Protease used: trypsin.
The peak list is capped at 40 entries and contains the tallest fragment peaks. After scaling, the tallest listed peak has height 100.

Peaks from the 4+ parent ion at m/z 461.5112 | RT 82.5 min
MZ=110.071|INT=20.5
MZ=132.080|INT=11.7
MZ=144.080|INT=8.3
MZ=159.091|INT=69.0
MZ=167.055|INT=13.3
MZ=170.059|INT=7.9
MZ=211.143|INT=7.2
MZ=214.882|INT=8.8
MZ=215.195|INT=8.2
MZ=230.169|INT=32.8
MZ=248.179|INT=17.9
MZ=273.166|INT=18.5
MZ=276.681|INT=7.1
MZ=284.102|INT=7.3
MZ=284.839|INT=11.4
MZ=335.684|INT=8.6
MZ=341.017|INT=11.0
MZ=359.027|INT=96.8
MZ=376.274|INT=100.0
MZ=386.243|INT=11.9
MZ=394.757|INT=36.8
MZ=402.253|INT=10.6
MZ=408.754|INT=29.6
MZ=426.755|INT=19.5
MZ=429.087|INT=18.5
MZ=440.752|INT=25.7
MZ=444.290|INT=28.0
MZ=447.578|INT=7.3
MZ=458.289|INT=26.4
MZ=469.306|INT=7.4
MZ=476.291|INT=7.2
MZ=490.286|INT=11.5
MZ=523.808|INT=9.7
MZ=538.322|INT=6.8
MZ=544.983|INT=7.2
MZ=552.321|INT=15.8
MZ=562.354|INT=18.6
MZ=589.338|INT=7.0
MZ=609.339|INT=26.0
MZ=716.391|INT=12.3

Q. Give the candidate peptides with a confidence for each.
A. (tmt)-M(ox)RHPLVMGNWK(tmt) 99%

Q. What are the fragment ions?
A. [(376.274, "y1"), (562.354, "y2"), (335.684, "b3^2"), (440.752, "b5^2"), (490.286, "b6^2"), (273.166, "y2-17^2"), (716.391, "y4-17"), (469.306, "b2-64"), (110.071, "Imm-H"), (159.091, "Imm-W"), (230.169, "whole tag")]

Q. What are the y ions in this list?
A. y1 and y2.